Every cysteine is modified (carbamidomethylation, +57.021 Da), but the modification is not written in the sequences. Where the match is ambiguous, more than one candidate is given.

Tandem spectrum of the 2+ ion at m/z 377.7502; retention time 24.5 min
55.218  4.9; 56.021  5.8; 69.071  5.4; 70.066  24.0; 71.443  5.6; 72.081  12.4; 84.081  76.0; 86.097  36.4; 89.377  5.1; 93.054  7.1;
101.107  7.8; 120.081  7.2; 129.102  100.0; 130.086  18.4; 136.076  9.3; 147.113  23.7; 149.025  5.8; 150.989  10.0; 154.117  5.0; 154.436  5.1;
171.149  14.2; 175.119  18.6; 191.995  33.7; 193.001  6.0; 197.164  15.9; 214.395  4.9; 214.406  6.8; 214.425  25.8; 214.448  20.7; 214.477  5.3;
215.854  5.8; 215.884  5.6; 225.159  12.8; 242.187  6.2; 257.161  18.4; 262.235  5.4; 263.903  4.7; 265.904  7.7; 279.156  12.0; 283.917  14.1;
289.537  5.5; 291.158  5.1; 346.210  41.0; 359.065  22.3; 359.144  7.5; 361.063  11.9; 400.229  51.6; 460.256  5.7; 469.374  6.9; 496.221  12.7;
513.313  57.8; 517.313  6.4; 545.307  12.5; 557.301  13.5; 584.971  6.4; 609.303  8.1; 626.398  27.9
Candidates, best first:
1. KLLPGAR	90%
Modifications: none
Calculated mass: 753.4861 Da
Precursor mass error: -0.3 ppm
Ions assigned: 175.119: y1, 400.229: y4, 513.313: y5, 257.161: y5++, 626.398: y6, 242.187: b2, 225.159: b2-NH3, 101.107: a1, 70.066: imm(P), 84.081: imm(K-NH3), 86.097: imm(L/I)

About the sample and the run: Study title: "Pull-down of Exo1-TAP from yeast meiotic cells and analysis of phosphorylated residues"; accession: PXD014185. Sample source (organism): Saccharomyces cerevisiae. TAP pull-down on IgG magnetic beads with benzonase, SDS-PAGE, Exo1-TAP band excised, in-gel trypsin/LysC digestion; nanoLC C18 91 min gradient, Q Exactive HF-X, top20 HCD DDA. Sample conditions: strain: VBD2070; material: meiotic cells; genotype: ndt80 deletion, Exo1-TAP, inducible CDC5; treatment: CDC5 induction; time: 8 h 15 min in meiosis (1 h 15 min after CDC5 induction); medium: sporulation medium; extract: Exo1-TAP pull-down, excised gel band. Proteolytic enzyme: trypsin. MS instrument: Q Exactive HF-X | fragmentation: HCD.